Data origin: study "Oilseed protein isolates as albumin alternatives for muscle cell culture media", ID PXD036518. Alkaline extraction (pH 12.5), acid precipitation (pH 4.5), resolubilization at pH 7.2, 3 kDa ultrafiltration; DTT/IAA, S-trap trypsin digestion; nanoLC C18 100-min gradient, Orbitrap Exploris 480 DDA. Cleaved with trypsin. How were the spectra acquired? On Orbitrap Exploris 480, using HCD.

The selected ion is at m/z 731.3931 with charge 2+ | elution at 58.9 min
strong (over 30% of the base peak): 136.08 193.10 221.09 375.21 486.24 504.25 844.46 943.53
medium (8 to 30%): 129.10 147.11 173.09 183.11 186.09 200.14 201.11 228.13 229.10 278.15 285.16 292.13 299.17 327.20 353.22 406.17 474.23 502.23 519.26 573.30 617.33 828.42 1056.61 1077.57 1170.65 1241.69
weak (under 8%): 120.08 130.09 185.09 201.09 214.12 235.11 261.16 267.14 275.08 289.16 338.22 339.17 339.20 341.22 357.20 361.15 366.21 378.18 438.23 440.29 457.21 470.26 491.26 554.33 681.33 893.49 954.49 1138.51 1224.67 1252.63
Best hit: GYANLVNLIEPMK - confident, 99%
Mods: none
Chemical formula: C66H108N16O19S
Monoisotopic mass: 1460.7697 Da
Backbone bonds with an ion: 10 of 12
Precursor neutral mass: 1460.772 Da
Explained peaks:
mz,ion
129.10,y1-H2O
130.09,y1-NH3
136.08,immonium Y
147.11,y1
186.09,internal AN
193.10,a2
200.14,internal NL-CO
201.11,internal PM-CO
214.12,internal VN
221.09,b2
228.13,internal NL
229.10,internal PM
235.11,internal YA
278.15,y2
292.13,b3
299.17,internal ANL
327.20,internal NLV
341.22,internal NLI
357.20,y6-NH3 2+
375.21,y3
378.18,a4
406.17,b4
440.29,internal LVNL
470.26,internal NLIE
486.24,y4-H2O
491.26,a5
502.23,b5-NH3
504.25,y4
519.26,b5
617.33,y5
828.42,b8-NH3
844.46,y7
943.53,y8
1056.61,y9
1170.65,y10
1224.67,y11-NH3
1241.69,y11